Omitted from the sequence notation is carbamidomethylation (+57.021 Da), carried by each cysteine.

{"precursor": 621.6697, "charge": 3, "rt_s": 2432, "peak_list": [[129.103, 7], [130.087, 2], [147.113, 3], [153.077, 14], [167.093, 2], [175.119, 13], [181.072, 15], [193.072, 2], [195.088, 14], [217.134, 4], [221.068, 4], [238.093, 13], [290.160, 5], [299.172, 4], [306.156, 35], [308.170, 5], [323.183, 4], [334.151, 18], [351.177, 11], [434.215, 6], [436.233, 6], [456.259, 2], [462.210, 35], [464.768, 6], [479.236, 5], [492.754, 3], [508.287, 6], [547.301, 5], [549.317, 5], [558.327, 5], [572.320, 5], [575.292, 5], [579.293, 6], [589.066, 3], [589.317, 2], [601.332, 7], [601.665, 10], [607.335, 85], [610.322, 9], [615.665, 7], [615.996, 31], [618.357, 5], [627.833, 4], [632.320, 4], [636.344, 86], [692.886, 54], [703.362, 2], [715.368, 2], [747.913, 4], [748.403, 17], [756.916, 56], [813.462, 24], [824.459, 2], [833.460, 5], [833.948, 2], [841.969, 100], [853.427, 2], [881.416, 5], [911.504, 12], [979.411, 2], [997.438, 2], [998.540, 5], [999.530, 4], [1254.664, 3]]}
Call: [Carbamyl]-HGLQLGAQSPGRGTTLAR, probability 0.99
Monoisotopic mass: 1861.9871 Da
Error: +0.1 ppm
Matched intensity: 68%
Measured neutral mass: 1861.987 Da
Order not fixed by the main ion series: G6-A7, P10-R12, G13-A17
Identified fragments: {"153.077": "a1", "175.119": "y1", "181.072": "b1", "238.093": "b2", "299.172": "internal GLQ", "323.183": "a3", "351.177": "b3", "456.259": "y9-NH3^2", "462.210": "b4-NH3", "464.768": "y9^2", "479.236": "b4", "508.287": "y10^2", "572.320": "y11^2", "575.292": "b5-NH3", "601.332": "y6-NH3", "615.665": "precursor-H2O^3", "615.996": "precursor-NH3^3", "618.357": "y6", "627.833": "y13-NH3^2", "632.320": "b6-NH3", "636.344": "y13^2", "692.886": "y14^2", "747.913": "y15-H2O^2", "748.403": "y15-NH3^2", "756.916": "y15^2", "813.462": "y16^2", "833.460": "y17-NH3^2", "841.969": "y17^2", "911.504": "y9-NH3", "998.540": "y10-NH3", "1254.664": "y13-NH3"}

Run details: This one is from Homo sapiens. Sample details: strain: U2OS; treatment: hydroxyurea; time: 24 h; extract: His10-SUMO-2 conjugate purification (denaturing). Cleavage enzyme: trypsin. How were the ions fragmented? By HCD.